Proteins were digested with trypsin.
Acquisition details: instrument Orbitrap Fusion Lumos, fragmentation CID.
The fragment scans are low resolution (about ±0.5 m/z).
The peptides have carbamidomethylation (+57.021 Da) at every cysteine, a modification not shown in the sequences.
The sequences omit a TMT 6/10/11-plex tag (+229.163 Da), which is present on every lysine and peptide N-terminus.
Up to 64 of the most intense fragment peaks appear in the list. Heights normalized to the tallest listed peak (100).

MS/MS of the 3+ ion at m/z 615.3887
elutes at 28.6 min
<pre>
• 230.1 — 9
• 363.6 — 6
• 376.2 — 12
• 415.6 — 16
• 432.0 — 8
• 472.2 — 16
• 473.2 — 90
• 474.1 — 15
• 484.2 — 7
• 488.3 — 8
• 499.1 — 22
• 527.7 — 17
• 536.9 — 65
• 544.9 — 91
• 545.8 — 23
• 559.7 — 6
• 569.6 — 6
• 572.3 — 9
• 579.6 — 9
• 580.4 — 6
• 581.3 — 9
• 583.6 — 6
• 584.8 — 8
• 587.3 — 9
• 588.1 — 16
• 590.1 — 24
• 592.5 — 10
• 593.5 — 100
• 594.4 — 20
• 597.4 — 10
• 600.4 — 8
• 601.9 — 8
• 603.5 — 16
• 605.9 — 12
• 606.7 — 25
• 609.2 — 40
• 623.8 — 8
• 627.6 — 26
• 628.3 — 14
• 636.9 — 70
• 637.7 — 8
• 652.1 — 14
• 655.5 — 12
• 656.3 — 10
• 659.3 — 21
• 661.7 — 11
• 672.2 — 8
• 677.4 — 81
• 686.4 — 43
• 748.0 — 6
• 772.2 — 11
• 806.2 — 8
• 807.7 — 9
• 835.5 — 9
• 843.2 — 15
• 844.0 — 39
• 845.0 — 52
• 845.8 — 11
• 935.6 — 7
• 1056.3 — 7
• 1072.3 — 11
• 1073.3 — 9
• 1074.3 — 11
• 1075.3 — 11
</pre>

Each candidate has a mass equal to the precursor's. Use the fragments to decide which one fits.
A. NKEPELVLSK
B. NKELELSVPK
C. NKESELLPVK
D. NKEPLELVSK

NKELELSVPK, candidate B.

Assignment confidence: 0.99
Ions assigned:
376.2: y1
473.2: y2
474.1: y2 isotope
536.9: b5++
572.3: y3 or y8++
593.5: b6++
609.2: prec-H2O+++
636.9: b7++
659.3: y4
677.4: b8-H2O++
686.4: b8++